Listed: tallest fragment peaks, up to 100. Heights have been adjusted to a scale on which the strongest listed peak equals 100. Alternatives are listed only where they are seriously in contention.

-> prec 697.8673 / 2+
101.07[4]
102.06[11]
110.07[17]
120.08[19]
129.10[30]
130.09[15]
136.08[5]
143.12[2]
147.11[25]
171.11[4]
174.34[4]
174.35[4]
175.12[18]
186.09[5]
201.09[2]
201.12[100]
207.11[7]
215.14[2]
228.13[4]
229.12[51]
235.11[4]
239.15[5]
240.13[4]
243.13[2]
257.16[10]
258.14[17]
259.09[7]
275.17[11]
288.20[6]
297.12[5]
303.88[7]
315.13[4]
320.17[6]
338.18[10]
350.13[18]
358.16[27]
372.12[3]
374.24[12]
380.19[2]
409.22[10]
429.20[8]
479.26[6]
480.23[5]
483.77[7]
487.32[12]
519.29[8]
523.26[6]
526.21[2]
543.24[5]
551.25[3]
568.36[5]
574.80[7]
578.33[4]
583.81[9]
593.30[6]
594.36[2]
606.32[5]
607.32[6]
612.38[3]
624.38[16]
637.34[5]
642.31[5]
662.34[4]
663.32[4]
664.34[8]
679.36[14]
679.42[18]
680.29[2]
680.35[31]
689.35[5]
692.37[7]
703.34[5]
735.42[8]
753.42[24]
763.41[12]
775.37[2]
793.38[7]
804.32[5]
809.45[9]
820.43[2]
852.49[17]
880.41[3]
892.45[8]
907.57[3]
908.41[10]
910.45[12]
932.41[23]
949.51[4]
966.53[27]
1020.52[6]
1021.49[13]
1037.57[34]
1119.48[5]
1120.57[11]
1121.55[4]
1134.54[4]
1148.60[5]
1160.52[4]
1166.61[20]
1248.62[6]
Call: DLQ(deam)ANVEHLVQK
Confidence: almost certain
Mods: deamidation on Q3; Precursor mass error: -0.1 ppm; Intensity explained: 61%; From protein: ATP-dependent 6-phosphofructokinase, muscle type (PFKM, P08237); Neutral mass: 1393.720 Da; Residues whose order the peaks leave open: D1-L2
Fragment annotation: {"101.07": "imm. Q", "102.06": "imm. E", "110.07": "imm. H", "129.10": "y1-18", "130.09": "y1-17", "147.11": "y1", "186.09": "int. AN", "201.09": "int. Q(deam)A", "201.12": "a2", "215.14": "int. LQ(deam)-28", "228.13": "int. VQ", "229.12": "b2", "243.13": "int. LQ(deam)", "257.16": "y2-18", "258.14": "y2-17", "275.17": "y2", "315.13": "int. Q(deam)AN", "358.16": "b3", "374.24": "y3", "380.19": "int. EHL", "429.20": "b4", "479.26": "int. VEHL", "483.77": "y8^2+", "487.32": "y4", "519.29": "y9^2+", "526.21": "b5-17", "543.24": "b5", "574.80": "y10-18^2+", "583.81": "y10^2+", "624.38": "y5", "642.31": "b6", "689.35": "precursor-17^2+", "735.42": "y6-18", "753.42": "y6", "852.49": "y7", "908.41": "b8", "949.51": "y8-17", "966.53": "y8", "1021.49": "b9", "1037.57": "y9", "1120.57": "b10", "1148.60": "y10-18", "1166.61": "y10", "1248.62": "b11"}

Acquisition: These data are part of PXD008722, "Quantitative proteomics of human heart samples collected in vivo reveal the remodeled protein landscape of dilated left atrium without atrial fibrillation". In terms of species, the sample is from Homo sapiens. Sample conditions: material: right atrium biopsy; clinical group: mitral valve regurgitation; fraction: 12. Cleavage enzyme: trypsin. Acquisition: HCD on Q Exactive.